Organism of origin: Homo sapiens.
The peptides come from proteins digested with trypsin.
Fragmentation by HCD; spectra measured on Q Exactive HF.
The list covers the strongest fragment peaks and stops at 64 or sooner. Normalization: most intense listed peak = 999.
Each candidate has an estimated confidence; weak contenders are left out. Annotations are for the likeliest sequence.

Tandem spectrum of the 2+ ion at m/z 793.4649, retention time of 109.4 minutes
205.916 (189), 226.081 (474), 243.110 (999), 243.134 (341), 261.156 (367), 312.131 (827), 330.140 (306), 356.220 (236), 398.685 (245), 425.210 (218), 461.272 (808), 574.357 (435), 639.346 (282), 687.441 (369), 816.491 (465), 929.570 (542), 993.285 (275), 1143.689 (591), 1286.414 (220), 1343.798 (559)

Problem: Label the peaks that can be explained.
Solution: b2 243.110, b3-H2O 312.131, y3 461.272, y9 1143.689, y11 1343.798, y7 929.570, b2-NH3 226.081, y6 816.491, y4 574.357, y5 687.441, y2 261.156, int. IE 243.134, b3 330.140, b6-H2O 639.346, int. LIE 356.220, b4-H2O 425.210

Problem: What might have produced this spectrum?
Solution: {"NQSLTLIELLK(+72.02)NK": "90%"}